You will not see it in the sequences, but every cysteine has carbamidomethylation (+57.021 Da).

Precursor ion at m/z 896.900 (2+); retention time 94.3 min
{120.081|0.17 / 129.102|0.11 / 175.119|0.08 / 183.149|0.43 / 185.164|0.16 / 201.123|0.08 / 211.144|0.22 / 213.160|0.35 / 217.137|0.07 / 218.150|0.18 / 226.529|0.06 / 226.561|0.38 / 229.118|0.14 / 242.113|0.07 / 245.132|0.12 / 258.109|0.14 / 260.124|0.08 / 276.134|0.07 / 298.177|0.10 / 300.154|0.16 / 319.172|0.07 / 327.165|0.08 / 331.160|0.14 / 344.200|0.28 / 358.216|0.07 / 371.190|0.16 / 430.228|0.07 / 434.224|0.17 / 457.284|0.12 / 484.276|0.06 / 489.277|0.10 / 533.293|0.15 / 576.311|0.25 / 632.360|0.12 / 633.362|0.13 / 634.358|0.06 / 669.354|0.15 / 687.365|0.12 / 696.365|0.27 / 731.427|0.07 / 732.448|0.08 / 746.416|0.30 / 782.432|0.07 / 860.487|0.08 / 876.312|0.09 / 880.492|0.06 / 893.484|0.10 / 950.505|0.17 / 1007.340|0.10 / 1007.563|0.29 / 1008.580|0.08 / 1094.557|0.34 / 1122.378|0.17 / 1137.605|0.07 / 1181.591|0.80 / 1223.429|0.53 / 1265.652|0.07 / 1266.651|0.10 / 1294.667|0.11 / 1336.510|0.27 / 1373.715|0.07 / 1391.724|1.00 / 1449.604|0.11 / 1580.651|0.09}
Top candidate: VLMLITDMCSMYCR - firm, 99%
Formula: C74H125N19O22S5
Matched intensity: 22%
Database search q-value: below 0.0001
Protein: L-lysine 2,3-aminomutase (Ferpe_0541, H9UAY6)
Organism: Fervidobacterium pennivorans
Neutral mass: 1791.785 Da
What each peak is:
175.12 y1
876.31 y6
1007.34 y7
1122.38 y8
1223.43 y9
1336.51 y10
1449.60 y11
1580.65 y12
213.16 b2
344.20 b3
457.28 b4
185.16 a2
358.22 internal LML

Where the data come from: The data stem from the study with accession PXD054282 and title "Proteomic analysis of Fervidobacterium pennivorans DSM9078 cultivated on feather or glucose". organism=Fervidobacterium pennivorans DSM 9078. Experimental condition: strain: DSM 9078; genome: CP003260. The sample was digested using trypsin. MS instrument: Orbitrap Exploris 480.